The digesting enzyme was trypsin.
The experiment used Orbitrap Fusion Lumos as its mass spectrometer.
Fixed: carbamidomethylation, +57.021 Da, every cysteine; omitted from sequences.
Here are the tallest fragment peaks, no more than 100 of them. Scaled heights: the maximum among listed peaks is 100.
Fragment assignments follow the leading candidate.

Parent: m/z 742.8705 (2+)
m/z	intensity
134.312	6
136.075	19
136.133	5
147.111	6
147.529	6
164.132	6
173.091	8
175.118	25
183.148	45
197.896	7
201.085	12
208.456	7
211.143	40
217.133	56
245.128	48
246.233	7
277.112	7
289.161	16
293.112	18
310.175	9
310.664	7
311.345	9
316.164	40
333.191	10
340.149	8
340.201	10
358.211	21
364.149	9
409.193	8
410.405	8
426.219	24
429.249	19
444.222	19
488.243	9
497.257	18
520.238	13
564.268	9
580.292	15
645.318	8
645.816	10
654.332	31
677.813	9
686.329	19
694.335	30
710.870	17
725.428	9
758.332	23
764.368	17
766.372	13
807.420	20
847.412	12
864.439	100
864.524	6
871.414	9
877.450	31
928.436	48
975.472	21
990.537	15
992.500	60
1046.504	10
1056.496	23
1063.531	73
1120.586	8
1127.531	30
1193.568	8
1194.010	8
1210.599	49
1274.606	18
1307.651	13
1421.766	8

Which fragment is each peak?
m/z 175.118: y1 +R
m/z 289.161: y2 +N
m/z 426.219: y3 +H
m/z 497.257: y4 +A
m/z 758.332: y6 +NM(ox)
m/z 871.414: y7 +L
m/z 928.436: y8 +G
m/z 1056.496: y9 +Q
m/z 1127.531: y10 +A
m/z 564.268: y10^2
m/z 1274.606: y11 +F
m/z 686.329: y12^2 +P
m/z 211.143: b2 +LP
m/z 358.211: b3 +F
m/z 429.249: b4 +A
m/z 409.193: y3-NH3
m/z 580.292: y5-CH4SO
m/z 694.335: y6-CH4SO
m/z 807.420: y7-CH4SO
m/z 864.439: y8-CH4SO
m/z 992.500: y9-CH4SO
m/z 520.238: y9-NH3^2
m/z 1063.531: y10-CH4SO
m/z 1210.599: y11-CH4SO
m/z 1307.651: y12-CH4SO
m/z 654.332: y12-CH4SO^2
m/z 677.813: y12-NH3^2
m/z 340.201: b3-H2O
m/z 183.148: a2
m/z 710.870: prec-CH4SO^2
m/z 316.164: int(PFA)
m/z 444.222: int(PFAQ)

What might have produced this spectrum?
1. LPFAQGLNM(ox)AHNR, probability 0.99

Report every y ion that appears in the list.
y1, y2, y3, y4, y6, y7, y8, y9, y10, y11 and y12.